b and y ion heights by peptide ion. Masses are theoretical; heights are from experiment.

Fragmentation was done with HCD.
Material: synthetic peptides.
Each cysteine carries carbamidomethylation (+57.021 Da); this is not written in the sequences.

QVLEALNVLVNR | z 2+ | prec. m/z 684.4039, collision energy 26
* 175.12 -> 8 "y1"
* 228.13 -> 50 "b2"
* 289.16 -> 18 "y2"
* 341.22 -> 17 "b3"
* 388.23 -> 33 "y3"
* 470.26 -> 9 "b4"
* 501.31 -> 47 "y4"
* 514.30 -> 4 "y9^2"
* 541.30 -> 12 "b5"
* 570.84 -> 8 "y10^2"
* 600.38 -> 22 "y5"
* 654.38 -> 9 "b6"
* 714.43 -> 72 "y6"
* 827.51 -> 58 "y7"
* 898.55 -> 71 "y8"
* 980.58 -> 6 "b9"
* 1027.59 -> 73 "y9"
* 1140.67 -> 100 "y10"

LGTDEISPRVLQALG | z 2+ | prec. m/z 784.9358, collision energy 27
* 171.11 -> 6 "b2"
* 189.12 -> 14 "y2"
* 260.16 -> 31 "y3"
* 272.16 -> 6 "b3"
* 387.19 -> 10 "b4"
* 388.22 -> 6 "y4"
* 516.23 -> 20 "b5"
* 591.33 -> 5 "b11^2"
* 591.85 -> 5 "y11^2"
* 629.31 -> 18 "b6"
* 655.36 -> 47 "b12^2"
* 690.88 -> 100 "b13^2"
* 716.35 -> 10 "b7"
* 728.39 -> 4 "y14^2"
* 747.42 -> 22 "b14^2"
* 853.53 -> 35 "y8"
* 940.56 -> 67 "y9"
* 1053.64 -> 28 "y10"
* 1068.57 -> 8 "b10"
* 1181.65 -> 14 "b11"
* 1182.68 -> 17 "y11"
* 1297.71 -> 7 "y12"
* 1309.71 -> 16 "b12"
* 1380.75 -> 15 "b13"

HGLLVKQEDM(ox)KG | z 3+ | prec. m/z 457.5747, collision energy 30
* 195.09 -> 36 "b2"
* 204.13 -> 18 "y2"
* 308.17 -> 42 "b3"
* 351.17 -> 50 "y3"
* 362.15 -> 6 "y6^2"
* 388.74 -> 18 "b7^2"
* 421.26 -> 100 "b4"
* 426.20 -> 13 "y7^2"
* 453.26 -> 12 "b8^2"
* 466.20 -> 16 "y4"
* 475.73 -> 4 "y8^2"
* 510.78 -> 49 "b9^2"
* 520.32 -> 95 "b5"
* 532.28 -> 3 "y9^2"
* 588.82 -> 4 "y10^2"
* 595.24 -> 21 "y5"
* 617.33 -> 16 "y11^2"
* 648.42 -> 17 "b6"
* 723.30 -> 20 "y6"
* 851.39 -> 11 "y7"
* 950.46 -> 4 "y8"

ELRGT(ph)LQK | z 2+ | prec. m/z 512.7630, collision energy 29
* 147.11 -> 100 "y1"
* 275.17 -> 12 "y2"
* 388.26 -> 18 "y3"
* 448.24 -> 23 "y7^2"
* 456.26 -> 9 "b4"
* 782.39 -> 9 "y6"
* 878.41 -> 36 "b7"

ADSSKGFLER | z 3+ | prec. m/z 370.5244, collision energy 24
* 175.12 -> 10 "y1"
* 187.07 -> 19 "b2"
* 209.13 -> 2 "y3^2"
* 304.16 -> 10 "y2"
* 375.22 -> 22 "y6^2"
* 417.25 -> 14 "y3"
* 418.73 -> 17 "y7^2"
* 462.25 -> 100 "y8^2"
* 519.76 -> 84 "y9^2"
* 564.31 -> 10 "y4"
* 621.34 -> 69 "y5"
* 693.32 -> 2 "b7"
* 749.43 -> 11 "y6"
* 836.46 -> 3 "y7"

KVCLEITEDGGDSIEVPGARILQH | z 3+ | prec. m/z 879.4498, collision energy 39
* 156.08 -> 66 "y1"
* 228.17 -> 3 "b2"
* 284.14 -> 3 "y2"
* 388.20 -> 6 "b3"
* 397.22 -> 4 "y3"
* 446.26 -> 11 "y8^2"
* 487.25 -> 2 "b8^2"
* 495.80 -> 2 "y9^2"
* 501.29 -> 7 "b4"
* 630.33 -> 15 "b5"
* 666.40 -> 2 "y5"
* 702.82 -> 2 "b13^2"
* 737.44 -> 11 "y6"
* 743.41 -> 17 "b6"
* 794.46 -> 8 "y7"
* 844.46 -> 7 "b7"
* 891.52 -> 100 "y8"
* 947.47 -> 3 "y18^2"
* 973.50 -> 7 "b8"
* 990.58 -> 17 "y9"
* 1088.53 -> 6 "b9"
* 1119.63 -> 18 "y10"
* 1232.71 -> 2 "y11"
* 1404.63 -> 2 "b13"

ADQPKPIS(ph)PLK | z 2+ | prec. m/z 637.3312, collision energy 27
* 147.11 -> 6 "y1"
* 187.07 -> 4 "b2"
* 315.13 -> 6 "b3"
* 357.25 -> 8 "y3"
* 480.27 -> 3 "y8^2"
* 524.25 -> 1 "y4"
* 544.30 -> 3 "y9^2"
* 601.81 -> 2 "y10^2"
* 637.33 -> 100 "y5"
* 734.38 -> 7 "y6"
* 750.41 -> 2 "b7"
* 959.53 -> 11 "y8"
* 1127.55 -> 2 "b10"

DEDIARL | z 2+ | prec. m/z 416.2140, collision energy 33
* 132.10 -> 9 "y1"
* 236.67 -> 1 "y4^2"
* 245.08 -> 29 "b2"
* 288.20 -> 10 "y2"
* 359.24 -> 64 "y3"
* 360.10 -> 12 "b3"
* 472.32 -> 49 "y4"
* 587.35 -> 100 "y5"
* 716.39 -> 4 "y6"